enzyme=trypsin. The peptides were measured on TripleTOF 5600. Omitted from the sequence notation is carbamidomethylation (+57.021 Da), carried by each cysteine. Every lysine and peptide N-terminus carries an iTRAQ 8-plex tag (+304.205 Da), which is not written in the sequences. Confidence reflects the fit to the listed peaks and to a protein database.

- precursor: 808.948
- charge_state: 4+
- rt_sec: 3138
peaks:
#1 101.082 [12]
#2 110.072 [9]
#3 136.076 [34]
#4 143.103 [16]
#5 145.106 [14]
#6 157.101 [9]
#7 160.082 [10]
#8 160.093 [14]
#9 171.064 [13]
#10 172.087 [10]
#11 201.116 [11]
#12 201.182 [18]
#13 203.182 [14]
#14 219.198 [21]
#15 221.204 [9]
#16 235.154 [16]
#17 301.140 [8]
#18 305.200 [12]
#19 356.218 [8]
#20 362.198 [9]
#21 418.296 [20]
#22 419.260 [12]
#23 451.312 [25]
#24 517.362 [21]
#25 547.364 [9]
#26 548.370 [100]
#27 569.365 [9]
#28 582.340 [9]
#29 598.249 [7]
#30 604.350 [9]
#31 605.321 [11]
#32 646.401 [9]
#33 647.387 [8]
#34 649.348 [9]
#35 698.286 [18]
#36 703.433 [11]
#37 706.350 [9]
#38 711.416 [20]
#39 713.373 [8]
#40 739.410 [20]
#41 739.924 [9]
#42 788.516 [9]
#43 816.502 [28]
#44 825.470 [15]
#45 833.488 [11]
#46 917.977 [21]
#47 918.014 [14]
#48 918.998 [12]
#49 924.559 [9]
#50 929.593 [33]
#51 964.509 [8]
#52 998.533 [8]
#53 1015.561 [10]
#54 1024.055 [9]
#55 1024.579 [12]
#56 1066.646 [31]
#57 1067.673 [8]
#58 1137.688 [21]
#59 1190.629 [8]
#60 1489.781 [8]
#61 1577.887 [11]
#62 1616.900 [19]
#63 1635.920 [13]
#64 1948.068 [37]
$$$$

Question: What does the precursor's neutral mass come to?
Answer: The calculation (m/z − 1.00728) × 4 returns 3231.763 Da.

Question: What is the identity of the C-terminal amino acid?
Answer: Lysine, written K.

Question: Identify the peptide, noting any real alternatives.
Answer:
1. LVEGILHAPDAGWGNLVYVVNYPK | confident

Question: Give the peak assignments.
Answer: 110.072 = H immonium, 136.076 = Y immonium, 356.218 = y3++, 418.296 = b1, 451.312 = y1, 517.362 = b2, 548.370 = y2, 646.401 = b3, 703.433 = b4, 711.416 = y3, 739.410 = b12++, 788.516 = a5, 816.502 = b5, 825.470 = y4, 917.977 = b15++, 924.559 = y5, 929.593 = b6, 1015.561 = b17-NH3++, 1024.055 = b17++, 1066.646 = b7, 1137.688 = b8, 1948.068 = b16

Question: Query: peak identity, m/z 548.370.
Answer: The ion y2 gives the peak at m/z 548.370; it corresponds to the last 2 residues (PK), charge 1+.

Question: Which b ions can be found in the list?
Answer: b1, b2, b3, b4, b5, b6, b7, b8, b12, b15, b16 and b17.

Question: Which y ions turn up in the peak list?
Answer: y1, y2, y3, y4 and y5.

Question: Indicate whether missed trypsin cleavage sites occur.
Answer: None present.